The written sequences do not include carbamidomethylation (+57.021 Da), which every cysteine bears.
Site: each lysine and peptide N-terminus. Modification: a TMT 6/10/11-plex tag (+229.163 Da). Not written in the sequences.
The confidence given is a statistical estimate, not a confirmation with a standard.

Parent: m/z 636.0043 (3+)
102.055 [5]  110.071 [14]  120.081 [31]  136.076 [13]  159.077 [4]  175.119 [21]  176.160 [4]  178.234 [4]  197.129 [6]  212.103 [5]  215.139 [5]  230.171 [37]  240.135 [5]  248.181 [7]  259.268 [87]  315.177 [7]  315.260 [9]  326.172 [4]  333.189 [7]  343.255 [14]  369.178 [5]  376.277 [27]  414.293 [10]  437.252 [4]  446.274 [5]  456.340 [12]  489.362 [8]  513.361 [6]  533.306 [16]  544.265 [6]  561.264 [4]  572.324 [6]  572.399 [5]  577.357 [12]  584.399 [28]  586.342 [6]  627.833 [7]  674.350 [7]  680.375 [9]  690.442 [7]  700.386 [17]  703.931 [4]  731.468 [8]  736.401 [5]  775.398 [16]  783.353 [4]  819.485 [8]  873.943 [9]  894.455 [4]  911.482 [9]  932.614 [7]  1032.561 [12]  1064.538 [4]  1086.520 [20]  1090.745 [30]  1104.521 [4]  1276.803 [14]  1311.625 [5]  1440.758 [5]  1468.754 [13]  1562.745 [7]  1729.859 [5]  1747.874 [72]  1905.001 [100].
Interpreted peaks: 175.119 -> y1 +R | 561.264 -> y4 +EQE | 674.350 -> y5 +L | 775.398 -> y6 +T | 1104.521 -> y9 +N[Deamidated]DV | 343.255 -> b1 +I | 456.340 -> b2 +I | 584.399 -> b3 +Q | 731.468 -> b4 +F | 1032.561 -> b7 +AN[Deamidated]D | 1086.520 -> y9-H2O | 315.260 -> a1 | 102.055 -> E immonium | 120.081 -> F immonium | 230.171 -> cleaved tag
Shortlist: {"IIQFAN[Deamidated]DVTLEQER": "98%"}
Theoretical neutral mass: 1905.0046 Da; Precursor mass error: -7.1 ppm; Explained intensity: 27%; Backbone bonds with an ion: 10 of 13; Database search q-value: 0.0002; From protein: Uncharacterized HTH-type transcriptional regulator YkuM (ykuM, O34827); Protein's organism: Bacillus subtilis; Neutral mass: 1904.991 Da; Residues whose order the peaks leave open: N6-D7, E11-E13

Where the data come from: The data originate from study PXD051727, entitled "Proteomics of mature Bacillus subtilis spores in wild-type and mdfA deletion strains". The sample was obtained from Bacillus subtilis PY79. Sample details: strain: PY79; material: mature spores; extract: high pH reversed-phase peptide fraction; fraction: 3. Peptides were generated by digestion with trypsin. Recorded on Orbitrap Fusion.